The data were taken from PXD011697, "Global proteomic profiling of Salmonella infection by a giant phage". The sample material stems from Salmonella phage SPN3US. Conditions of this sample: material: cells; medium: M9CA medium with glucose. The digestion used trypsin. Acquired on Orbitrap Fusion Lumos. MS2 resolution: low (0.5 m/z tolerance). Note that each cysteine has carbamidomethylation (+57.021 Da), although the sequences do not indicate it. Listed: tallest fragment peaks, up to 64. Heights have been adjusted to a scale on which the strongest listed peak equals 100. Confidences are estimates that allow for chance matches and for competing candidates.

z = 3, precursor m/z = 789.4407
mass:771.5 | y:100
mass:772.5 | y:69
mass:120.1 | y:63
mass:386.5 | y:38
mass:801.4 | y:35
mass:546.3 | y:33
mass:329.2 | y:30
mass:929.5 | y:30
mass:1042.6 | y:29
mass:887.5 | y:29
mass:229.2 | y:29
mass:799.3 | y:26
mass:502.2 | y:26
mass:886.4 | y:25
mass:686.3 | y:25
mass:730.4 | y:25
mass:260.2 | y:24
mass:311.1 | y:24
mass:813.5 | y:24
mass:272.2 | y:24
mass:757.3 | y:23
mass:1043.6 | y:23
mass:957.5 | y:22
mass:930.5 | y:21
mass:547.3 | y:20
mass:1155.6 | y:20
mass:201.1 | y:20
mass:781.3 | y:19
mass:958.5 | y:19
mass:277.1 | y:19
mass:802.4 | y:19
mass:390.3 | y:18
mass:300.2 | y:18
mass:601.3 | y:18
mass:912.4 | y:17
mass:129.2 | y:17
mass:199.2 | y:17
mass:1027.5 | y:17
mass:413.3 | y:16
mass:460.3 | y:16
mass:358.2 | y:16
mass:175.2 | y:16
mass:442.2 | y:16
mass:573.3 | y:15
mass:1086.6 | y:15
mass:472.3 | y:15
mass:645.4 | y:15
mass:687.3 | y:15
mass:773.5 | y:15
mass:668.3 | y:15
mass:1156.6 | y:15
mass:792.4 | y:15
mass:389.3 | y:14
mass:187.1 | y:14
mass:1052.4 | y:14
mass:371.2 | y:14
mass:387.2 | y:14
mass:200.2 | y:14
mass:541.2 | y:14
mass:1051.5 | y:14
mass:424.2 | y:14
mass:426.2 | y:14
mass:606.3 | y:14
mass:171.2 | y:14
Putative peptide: [+42.0106]-AGTGIDELLDAILLQAEVLELK
Estimated confidence: 85%
PTMs: acetylation on the N-terminus; Calculated monoisotopic mass: 2365.2992 Da; Bond coverage: 17 of 21; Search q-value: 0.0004; Measured neutral mass: 2365.300 Da
Annotation: 801.4 (y7); 329.2 (b4); 929.5 (y8); 1042.6 (y9); 799.3 (b8); 502.2 (y4); 686.3 (b7); 730.4 (y6); 260.2 (y2); 272.2 (b3); 1043.6 (y9 iso1); 930.5 (y8 iso1); 1155.6 (y10); 781.3 (b8-H2O); 802.4 (y7 iso1); 601.3 (y5); 912.4 (b9); 1027.5 (b10); 442.2 (b5); 1156.6 (y10 iso1); 389.3 (y3); 371.2 (y3-H2O); 606.3 (b12^2); 171.2 (b2)